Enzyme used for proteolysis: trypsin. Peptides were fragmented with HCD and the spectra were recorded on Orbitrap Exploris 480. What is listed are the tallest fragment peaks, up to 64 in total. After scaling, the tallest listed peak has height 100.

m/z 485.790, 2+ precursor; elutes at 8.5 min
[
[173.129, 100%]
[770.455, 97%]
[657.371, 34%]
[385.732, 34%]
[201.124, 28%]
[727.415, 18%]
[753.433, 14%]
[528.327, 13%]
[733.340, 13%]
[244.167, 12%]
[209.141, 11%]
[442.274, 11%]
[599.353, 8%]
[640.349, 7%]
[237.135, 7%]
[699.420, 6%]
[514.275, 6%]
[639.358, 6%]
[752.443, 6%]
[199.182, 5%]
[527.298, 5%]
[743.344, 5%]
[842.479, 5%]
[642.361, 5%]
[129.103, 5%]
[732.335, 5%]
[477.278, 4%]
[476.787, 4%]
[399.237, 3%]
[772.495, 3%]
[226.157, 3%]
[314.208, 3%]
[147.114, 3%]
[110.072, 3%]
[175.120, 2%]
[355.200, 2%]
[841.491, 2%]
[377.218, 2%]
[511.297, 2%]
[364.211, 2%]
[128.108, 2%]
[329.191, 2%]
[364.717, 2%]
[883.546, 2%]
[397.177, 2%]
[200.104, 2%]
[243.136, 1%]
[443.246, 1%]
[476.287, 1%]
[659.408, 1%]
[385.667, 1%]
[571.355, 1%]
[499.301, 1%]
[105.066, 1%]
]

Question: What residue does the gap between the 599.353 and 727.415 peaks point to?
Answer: The difference is 128.062, which corresponds to glutamine (Q), residue mass 128.059.

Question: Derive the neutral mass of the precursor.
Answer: 969.565 Da, the result of (m/z minus 1.00728) times 2.

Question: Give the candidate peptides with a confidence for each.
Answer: {"SIIERQPK": "confident"}

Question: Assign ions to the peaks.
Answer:
173.129  a2
770.455  y6
657.371  y5
385.732  y6^2
201.124  b2
727.415  b6
753.433  y6-NH3
528.327  y4
244.167  y2
442.274  y7^2
599.353  b5
640.349  y5-NH3
699.420  a6
639.358  y5-H2O
752.443  y6-H2O
527.298  internal IERQ
129.103  y1-H2O
477.278  p-NH3^2
476.787  p-H2O^2
399.237  internal IER
226.157  y2-H2O
314.208  b3
147.114  y1
355.200  y3-NH3
377.218  y6-NH3^2
511.297  y4-NH3
364.211  b6^2
329.191  y5^2
883.546  y7
243.136  internal IE
571.355  a5

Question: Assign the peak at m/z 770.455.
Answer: The ion y6 accounts for m/z 770.455: the last 6 residues (IERQPK), charge 1+.

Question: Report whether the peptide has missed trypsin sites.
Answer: The enzyme failed to cut after R5, giving a count of 1.

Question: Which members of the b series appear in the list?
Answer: b2, b3, b5 and b6.